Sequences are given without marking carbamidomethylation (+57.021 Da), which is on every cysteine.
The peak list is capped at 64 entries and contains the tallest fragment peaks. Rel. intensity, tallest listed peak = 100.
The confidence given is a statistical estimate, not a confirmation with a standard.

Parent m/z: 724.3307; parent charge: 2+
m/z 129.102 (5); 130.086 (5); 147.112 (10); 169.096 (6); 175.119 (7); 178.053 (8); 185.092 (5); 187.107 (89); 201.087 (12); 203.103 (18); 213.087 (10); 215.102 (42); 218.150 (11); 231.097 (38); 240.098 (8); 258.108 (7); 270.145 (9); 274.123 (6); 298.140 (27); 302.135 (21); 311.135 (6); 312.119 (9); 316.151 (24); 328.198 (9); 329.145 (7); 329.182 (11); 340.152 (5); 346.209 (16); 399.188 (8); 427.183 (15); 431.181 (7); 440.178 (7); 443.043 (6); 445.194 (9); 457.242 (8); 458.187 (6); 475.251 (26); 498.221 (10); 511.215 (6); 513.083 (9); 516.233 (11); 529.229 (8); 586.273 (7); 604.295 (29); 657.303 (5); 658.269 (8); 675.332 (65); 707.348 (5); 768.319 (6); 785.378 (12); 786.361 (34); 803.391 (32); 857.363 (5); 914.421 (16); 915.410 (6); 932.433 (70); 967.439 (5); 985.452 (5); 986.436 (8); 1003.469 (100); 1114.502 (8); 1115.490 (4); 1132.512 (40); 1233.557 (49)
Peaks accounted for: 129.102 (y1-H2O), 130.086 (y1-NH3), 147.112 (y1), 187.107 (a2), 201.087 (internal EA), 203.103 (internal TE-CO), 213.087 (internal TE-H2O), 215.102 (b2), 218.150 (y2), 231.097 (internal TE), 240.098 (internal EQ-H2O), 258.108 (internal EQ), 298.140 (b3-H2O), 302.135 (internal TEA), 311.135 (internal AEQ-H2O), 316.151 (b3), 328.198 (y3-H2O), 329.145 (internal AEQ), 329.182 (y3-NH3), 346.209 (y3), 427.183 (b4-H2O), 431.181 (internal TEAE), 445.194 (b4), 457.242 (y4-H2O), 458.187 (internal EAEQ), 475.251 (y4), 498.221 (b5-H2O), 516.233 (b5), 604.295 (y5), 675.332 (y6), 785.378 (y7-H2O), 786.361 (y7-NH3), 803.391 (y7), 914.421 (y8-H2O), 915.410 (y8-NH3), 932.433 (y8), 985.452 (y9-H2O), 986.436 (y9-NH3), 1003.469 (y9), 1114.502 (y10-H2O), 1115.490 (y10-NH3), 1132.512 (y10), 1233.557 (y11)
Best hit: DVTEAEQAEEQAK, near certain
Elemental formula: C58H94N16O27
Calculated monoisotopic mass: 1446.6474 Da
Mass error: -0.4 ppm
Matched intensity: 87%
Bond coverage: 11 of 12
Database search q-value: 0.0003
Protein match: Transducin beta-like protein 3 (Tbl3, Q8C4J7)
Residues: 634-646
Observed mass: 1446.647 Da
Order not shown by the fragments: D1-V2

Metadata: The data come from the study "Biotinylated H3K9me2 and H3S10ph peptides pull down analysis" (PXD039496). The sample originates from Mus musculus. Sample details: strain: EGFP-SSC cell line; material: spermatogonial stem cell lysate; time: 48 h differentiation co-culture; extract: biotin-streptavidin peptide pull-down, on-bead digest. The proteins were cleaved with trypsin. Instrument used: Orbitrap Fusion Lumos. Peaks come from MaxQuant's processed lists, in which most multiply charged fragments are given as 1+.